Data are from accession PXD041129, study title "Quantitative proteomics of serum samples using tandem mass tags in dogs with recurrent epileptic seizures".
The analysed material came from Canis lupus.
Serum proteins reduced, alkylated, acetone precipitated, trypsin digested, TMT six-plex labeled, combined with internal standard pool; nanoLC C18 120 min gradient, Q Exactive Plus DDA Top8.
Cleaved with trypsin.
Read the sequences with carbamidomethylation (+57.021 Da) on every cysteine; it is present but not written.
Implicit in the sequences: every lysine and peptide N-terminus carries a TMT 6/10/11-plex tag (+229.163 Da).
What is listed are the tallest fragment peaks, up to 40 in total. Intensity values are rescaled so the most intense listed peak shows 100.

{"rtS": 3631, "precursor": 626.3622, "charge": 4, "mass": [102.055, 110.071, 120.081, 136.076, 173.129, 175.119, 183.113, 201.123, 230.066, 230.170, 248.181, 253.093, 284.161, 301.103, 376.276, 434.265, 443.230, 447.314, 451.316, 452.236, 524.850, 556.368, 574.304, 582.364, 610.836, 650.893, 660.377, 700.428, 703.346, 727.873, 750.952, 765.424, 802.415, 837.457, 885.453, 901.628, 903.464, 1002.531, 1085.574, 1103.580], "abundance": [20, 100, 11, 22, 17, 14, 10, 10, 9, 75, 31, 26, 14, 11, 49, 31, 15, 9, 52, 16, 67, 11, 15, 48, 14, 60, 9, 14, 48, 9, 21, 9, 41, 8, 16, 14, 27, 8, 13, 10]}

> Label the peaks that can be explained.
ion	m/z
y1 +K	376.276
y4 +PAK	901.628
y4^2+	451.316
y5^2+ +F	524.850
y6^2+ +D	582.364
y7^2+ +H	650.893
y7^3+	434.265
y8^2+ +V	700.428
y9^2+ +T	750.952
b3 +ENT	574.304
b4 +E	703.346
b5 +V	802.415
b6 +T	903.464
b7 +V	1002.531
b8 +T	1103.580
b11^2+ +VHD	727.873
b14^2+ +FPA	885.453
b8-18	1085.574
internal VT-28	173.129
internal VT-18	183.113
internal VT	201.123
internal HD	253.093
imm. E	102.055
imm. H	110.071
imm. F	120.081
cleaved tag	230.170

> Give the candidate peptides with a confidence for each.
#1 ENTEVTVTVHDFPAKK (99%)

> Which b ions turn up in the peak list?
b3, b4, b5, b6, b7, b8, b11 and b14.